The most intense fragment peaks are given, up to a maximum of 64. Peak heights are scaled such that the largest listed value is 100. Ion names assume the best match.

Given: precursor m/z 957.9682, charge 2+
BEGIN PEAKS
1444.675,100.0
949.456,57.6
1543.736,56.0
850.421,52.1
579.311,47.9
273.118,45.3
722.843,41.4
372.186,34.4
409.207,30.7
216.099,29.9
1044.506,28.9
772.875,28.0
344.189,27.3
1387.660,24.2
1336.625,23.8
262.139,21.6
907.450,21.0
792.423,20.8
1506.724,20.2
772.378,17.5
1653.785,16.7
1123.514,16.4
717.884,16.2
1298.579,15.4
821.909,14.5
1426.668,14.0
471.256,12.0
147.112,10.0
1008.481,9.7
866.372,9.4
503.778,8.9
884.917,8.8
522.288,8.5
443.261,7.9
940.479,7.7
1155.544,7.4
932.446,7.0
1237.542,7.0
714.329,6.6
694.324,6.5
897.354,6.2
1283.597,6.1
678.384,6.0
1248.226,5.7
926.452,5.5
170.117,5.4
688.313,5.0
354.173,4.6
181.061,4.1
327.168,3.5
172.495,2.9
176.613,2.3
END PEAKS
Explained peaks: 1444.68 y13+, 949.46 prec-NH3++, 1543.74 y14+, 850.42 y16++, 579.31 y5+, 273.12 b3+, 722.84 y13++, 372.19 b4+, 409.21 y3+, 216.10 b2+, 1044.51 y9+, 772.88 y14++ 13C, 344.19 a4+, 1387.66 y12+, 1336.63 b13+, 262.14 y2+, 907.45 y8+, 792.42 y7+, 1506.72 b15+, 772.38 y14++, 1653.79 b16+, 1123.51 b11+, 821.91 y15++, 1426.67 y13-H2O+, 471.26 b5+, 147.11 y1+, 1008.48 b10+, 884.92 b17++, 522.29 y4+, 443.26 a5+, 1155.54 y10-NH3+, 1237.54 b12+, 714.33 y13-NH3++, 694.32 y12++, 1283.60 y11-NH3+, 678.38 y6+, 688.31 b14-H2O++, 354.17 b4-H2O+
Suggested sequence: SQGVVGSQQHDNVGLFDK (confidence 0.99)
Calculated mass: 1913.9232 Da
Precursor mass error: -0.7 ppm
Share of listed intensity explained: 90%
Backbone bonds with an ion: 14 of 17
Observed mass: 1913.922 Da

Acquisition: The analysed material came from Arabidopsis thaliana. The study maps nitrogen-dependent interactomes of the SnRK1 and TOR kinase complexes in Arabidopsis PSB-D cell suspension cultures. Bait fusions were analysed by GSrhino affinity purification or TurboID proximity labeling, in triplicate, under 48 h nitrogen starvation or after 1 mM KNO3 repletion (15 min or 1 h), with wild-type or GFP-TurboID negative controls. Sample details: strain: PSB-D cell culture; material: cell suspension culture cells. Proteins were subjected to digestion with trypsin. Spectrometer: Q Exactive.